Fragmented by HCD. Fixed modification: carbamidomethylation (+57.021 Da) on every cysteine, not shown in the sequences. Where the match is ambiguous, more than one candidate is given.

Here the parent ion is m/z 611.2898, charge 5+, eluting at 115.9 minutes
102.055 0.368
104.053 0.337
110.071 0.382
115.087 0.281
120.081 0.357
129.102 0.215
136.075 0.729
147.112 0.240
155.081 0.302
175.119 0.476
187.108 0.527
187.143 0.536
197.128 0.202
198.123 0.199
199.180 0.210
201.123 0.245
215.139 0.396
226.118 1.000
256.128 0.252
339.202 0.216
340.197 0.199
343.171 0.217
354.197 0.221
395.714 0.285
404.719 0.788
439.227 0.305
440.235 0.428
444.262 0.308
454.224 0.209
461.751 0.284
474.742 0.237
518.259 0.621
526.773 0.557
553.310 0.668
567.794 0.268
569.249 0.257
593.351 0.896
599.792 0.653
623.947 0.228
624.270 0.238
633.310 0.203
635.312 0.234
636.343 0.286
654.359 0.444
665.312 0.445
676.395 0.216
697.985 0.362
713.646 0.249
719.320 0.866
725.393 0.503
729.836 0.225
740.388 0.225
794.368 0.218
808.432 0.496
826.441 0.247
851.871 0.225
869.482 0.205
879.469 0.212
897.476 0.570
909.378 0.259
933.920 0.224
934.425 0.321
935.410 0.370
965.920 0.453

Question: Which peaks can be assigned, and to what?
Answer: 175.119 y1 +R; 593.351 y5; 740.388 y6 +M(ox); 439.227 y7^2 +H; 474.742 y8^2 +A; 518.259 y9^2 +S; 599.792 y10^2 +Y; 665.312 y11^2 +M; 729.836 y12^2 +E; 794.368 y13^2 +E; 851.871 y14^2 +D; 909.378 y15^2 +D; 965.920 y16^2 +L; 719.320 y18^3 +PQ; 343.171 b3 +DRA; 553.310 b5 +PL; 654.359 b6 +T; 725.393 b7 +A; 826.441 b8 +T; 897.476 b9 +A; 567.794 y10-CH4SO^2; 633.310 y11-CH4SO^2; 933.920 y16-CH4SO^2; 636.343 b6-H2O; 354.197 b7-H2O^2; 808.432 b8-H2O; 404.719 b8-H2O^2; 879.469 b9-H2O; 440.235 b9-H2O^2; 869.482 a9; 187.143 LT-CO internal; 197.128 LT-H2O internal; 198.123 PQ-CO internal; 215.139 LT internal; 226.118 PQ internal; 339.202 PQL internal; 102.055 E immonium; 104.053 M immonium; 110.071 H immonium; 136.075 Y immonium; 934.425 y16-CH4SO^2 isotope

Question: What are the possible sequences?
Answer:
1. DRAPLTATAPQLDDEEMYSAHM(ox)PAHLR (0.99)

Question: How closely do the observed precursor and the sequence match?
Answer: theoretical_mz=611.2908; error=-1.7 ppm.

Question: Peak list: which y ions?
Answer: y1, y5, y6, y7, y8, y9, y10, y11, y12, y13, y14, y15, y16 and y18.